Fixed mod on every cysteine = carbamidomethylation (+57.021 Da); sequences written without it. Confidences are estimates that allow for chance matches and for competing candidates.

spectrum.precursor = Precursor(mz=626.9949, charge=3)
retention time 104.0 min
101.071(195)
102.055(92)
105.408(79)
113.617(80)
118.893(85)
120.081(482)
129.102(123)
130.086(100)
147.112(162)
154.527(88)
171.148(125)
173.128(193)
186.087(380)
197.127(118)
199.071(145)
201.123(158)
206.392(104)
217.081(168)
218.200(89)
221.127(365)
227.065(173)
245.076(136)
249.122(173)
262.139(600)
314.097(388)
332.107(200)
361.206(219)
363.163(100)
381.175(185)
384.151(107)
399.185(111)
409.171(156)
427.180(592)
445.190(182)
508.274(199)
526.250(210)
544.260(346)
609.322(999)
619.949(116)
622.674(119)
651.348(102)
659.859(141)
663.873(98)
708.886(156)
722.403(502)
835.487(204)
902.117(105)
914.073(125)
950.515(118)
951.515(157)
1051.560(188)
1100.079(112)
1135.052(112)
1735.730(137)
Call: EDSLVVGQTDLITFVDK
Est. probability: 99%
PTMs: none
Molecular formula: C83H135N19O30
Monoisotopic mass: 1877.9622 Da
Bond coverage: 13 of 16
Source protein: Bm6793 (bma-txl-1, A0A0H5SRG5)
Position in protein: 112-128
Organism: Brugia malayi
Measured neutral mass: 1877.963 Da
Residues whose order the peaks leave open: E1-D2, V6-Q8
Annotation: [(609.322, "y5"), (262.139, "y2"), (427.180, "b4-H2O"), (722.403, "y6"), (120.081, "immonium F"), (314.097, "b3-H2O"), (186.087, "GQ internal"), (221.127, "TF-CO internal"), (544.260, "b5"), (361.206, "y3"), (526.250, "b5-H2O"), (835.487, "y7"), (332.107, "b3"), (508.274, "y4"), (101.071, "immonium Q"), (173.128, "SL-CO internal"), (1051.560, "y9"), (445.190, "b4"), (249.122, "TF internal"), (227.065, "b2-H2O"), (217.081, "a2"), (147.112, "y1"), (201.123, "SL internal"), (708.886, "y13-H2O^2+"), (245.076, "b2"), (129.102, "y1-H2O"), (950.515, "y8"), (130.086, "y1-NH3"), (102.055, "a1")]

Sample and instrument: organism=Brugia malayi. Recorded for this sample: material: whole worms; time: adult female; treatment: PNGase F deglycosylation in 18O water; extract: total tryptic peptides (no enrichment). Digested with trypsin. Instrument: Q Exactive; fragmentation: HCD.